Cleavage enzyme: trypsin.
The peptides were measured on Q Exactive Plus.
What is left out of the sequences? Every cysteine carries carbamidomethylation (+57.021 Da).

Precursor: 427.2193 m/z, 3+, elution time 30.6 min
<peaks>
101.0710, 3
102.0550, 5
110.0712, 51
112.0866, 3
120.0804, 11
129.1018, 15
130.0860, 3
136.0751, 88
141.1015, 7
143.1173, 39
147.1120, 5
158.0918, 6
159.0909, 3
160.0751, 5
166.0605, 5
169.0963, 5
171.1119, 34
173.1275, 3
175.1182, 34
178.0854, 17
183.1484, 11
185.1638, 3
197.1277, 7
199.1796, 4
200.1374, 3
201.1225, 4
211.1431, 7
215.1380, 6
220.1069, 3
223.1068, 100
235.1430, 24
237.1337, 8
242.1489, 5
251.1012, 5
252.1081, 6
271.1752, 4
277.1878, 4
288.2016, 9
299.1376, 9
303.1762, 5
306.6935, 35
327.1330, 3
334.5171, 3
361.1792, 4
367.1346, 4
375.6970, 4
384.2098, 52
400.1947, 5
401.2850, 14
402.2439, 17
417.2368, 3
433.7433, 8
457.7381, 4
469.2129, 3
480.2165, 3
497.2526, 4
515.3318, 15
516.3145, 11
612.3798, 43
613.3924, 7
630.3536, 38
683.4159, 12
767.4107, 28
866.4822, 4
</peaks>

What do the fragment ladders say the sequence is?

The precursor m/z of 427.2193 at charge 3+ translates to a neutral mass of 1278.636 Da.

y ions in order from the C-terminus, measured from water plus a proton (19.018):
y1 175.1182: +156.1004 = R
y2 288.2016: +113.0834 = L/I
y3 401.2850: +113.0834 = L/I
y4 516.3145: +115.0295 = D
y5 630.3536: +114.0391 = N
y6 767.4107: +137.0571 = H
y7 866.4822: +99.0715 = V
Remaining mass between the last y ion and MH+: 413.16 = an unresolved gap

Reading, N- to C-terminus: [413.16 Da]VHNDLLR (unresolved stretches are given as masses). Mass does not tell L from I, so L stands for either.

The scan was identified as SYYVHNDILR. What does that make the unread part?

Gap 413.16 -> SYY (413.159)
The whole peptide comes to 1278.636 Da, against 1278.636 measured.

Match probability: 0.99
Identified fragments: imm. H at 110.0712; imm. R-NH3 at 112.0866; imm. Y at 136.0751; y1-NH3 at 158.0918; y1 at 175.1182; a2 at 223.1068; internal-VH at 237.1337; b2 at 251.1012; internal-HN at 252.1081; y2-NH3 at 271.1752; y2 at 288.2016; internal-YY-CO at 299.1376; internal-YY at 327.1330; internal-HND at 367.1346; y6-NH3++ at 375.6970; y6++ at 384.2098; internal-YVH at 400.1947; y3 at 401.2850; y7++ at 433.7433; internal-HNDI at 480.2165; y4 at 516.3145; y5 at 630.3536; y6 at 767.4107; y7 at 866.4822